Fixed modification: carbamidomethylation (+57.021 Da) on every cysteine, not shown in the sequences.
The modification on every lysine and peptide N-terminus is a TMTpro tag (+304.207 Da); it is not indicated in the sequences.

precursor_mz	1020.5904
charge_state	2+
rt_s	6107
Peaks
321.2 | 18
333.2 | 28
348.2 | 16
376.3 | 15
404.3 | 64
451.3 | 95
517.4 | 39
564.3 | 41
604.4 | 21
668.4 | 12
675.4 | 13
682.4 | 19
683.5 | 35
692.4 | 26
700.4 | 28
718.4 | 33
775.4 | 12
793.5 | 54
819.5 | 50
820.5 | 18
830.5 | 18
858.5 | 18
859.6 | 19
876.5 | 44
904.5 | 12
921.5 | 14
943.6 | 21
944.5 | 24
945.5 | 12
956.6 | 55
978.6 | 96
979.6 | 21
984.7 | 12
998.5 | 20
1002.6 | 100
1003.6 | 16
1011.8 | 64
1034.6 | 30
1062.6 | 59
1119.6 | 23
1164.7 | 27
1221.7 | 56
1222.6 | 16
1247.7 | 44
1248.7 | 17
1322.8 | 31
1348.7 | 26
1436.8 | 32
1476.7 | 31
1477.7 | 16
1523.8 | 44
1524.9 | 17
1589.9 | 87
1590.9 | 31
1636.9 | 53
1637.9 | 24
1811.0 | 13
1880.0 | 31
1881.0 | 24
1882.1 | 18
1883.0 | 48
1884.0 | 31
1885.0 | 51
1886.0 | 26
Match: VLSNTGWGQTQIK
Probability correct: 0.99
Modified residues: only the fixed ones | Formula: C79[13C]14H152N20[15N]4O26 | Calculated monoisotopic mass: 2039.1661 Da | Mass error: +0.1 ppm | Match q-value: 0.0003 | Protein's organism: Homo sapiens | Order not shown by the fragments: none
Assignments:
y(6)	978.6
y(1)	451.3
b(12)	1589.9
b(1)	404.3
precursor-H2O 2+	1011.8
b(7)	1062.6
y(8)	1221.7
y(4)	793.5
y(12)	1636.9
b(5)	819.5
b(9)	1247.7
y(11)	1523.8
b(6)	876.5
y(2)	564.3
b(2)	517.4
b(4)	718.4
y(10)	1436.8
b(11)	1476.7
b(12) isotope	1590.9
y(9)	1322.8
a(7)	1034.6
b(4)-H2O	700.4
y(7)	1164.7
b(10)	1348.7
y(3)	692.4
y(12) isotope	1637.9
b(8)	1119.6
b(3)	604.4
y(6) isotope	979.6
b(6)-NH3	859.6
b(6)-H2O	858.5
b(5) isotope	820.5
b(9) isotope	1248.7
y(11) isotope	1524.9
b(11) isotope	1477.7
y(8) isotope	1222.6
a(1)	376.3
y(5)	921.5
y(3)-NH3	675.4
y(5)-NH3	904.5
y(4)-H2O	775.4

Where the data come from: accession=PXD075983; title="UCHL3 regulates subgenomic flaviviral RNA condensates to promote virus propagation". Species: Homo sapiens. The sample: strain: HEK293; material: streptavidin pulldown of cell lysate; extract: biotinylated proteins (BASU proximity labelling, streptavidin enrichment); mixed conditions: ZIKV sfRNA-BoxB or control RNA motif, Zika virus or mock infection. Digested with trypsin. Acquired on Q Exactive HF with CID. Fragment masses are of low resolution, good to about 0.5 m/z.